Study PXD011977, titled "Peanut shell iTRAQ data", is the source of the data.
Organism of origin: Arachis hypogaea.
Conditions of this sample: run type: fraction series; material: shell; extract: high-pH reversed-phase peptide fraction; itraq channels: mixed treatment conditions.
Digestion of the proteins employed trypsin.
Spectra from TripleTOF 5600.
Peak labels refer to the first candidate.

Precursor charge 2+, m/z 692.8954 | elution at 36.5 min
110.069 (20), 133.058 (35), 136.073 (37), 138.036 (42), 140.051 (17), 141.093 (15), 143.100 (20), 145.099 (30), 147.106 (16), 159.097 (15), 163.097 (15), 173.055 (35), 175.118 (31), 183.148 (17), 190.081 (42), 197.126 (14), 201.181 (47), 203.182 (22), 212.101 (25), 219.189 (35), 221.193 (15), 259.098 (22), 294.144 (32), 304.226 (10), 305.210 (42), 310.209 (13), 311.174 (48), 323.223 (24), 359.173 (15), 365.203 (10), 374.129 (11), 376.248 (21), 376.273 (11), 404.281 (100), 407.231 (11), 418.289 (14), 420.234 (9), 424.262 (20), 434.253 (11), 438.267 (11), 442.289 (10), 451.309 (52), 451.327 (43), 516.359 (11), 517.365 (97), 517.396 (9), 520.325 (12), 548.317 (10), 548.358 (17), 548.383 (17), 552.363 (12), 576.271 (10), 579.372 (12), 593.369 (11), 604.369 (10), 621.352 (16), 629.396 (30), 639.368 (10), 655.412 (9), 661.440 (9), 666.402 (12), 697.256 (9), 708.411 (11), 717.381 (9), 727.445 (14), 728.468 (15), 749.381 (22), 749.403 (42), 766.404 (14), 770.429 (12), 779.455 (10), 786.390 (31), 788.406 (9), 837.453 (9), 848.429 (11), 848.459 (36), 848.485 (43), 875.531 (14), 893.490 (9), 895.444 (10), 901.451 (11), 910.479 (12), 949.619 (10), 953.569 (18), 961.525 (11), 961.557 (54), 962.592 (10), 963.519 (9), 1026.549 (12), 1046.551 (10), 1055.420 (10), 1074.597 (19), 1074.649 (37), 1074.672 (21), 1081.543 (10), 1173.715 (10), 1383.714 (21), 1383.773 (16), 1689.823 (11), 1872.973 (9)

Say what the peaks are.
175.118 y1, 621.352 y5, 749.403 y7, 848.459 y8, 961.557 y9, 1074.649 y10, 1173.715 y11, 212.101 b2, 311.174 b3, 424.262 b4, 294.144 b3-17, 407.231 b4-17, 520.325 b5-17

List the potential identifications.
{"NPVIIVGAGIFER": 0.99}

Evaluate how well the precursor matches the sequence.
Referenced to the computed m/z of 692.9010, the error is -8.1 ppm.

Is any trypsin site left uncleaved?
Missed cleavages: none.

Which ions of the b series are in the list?
b2, b3 and b4.

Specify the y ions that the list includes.
y1, y5, y7, y8, y9, y10 and y11.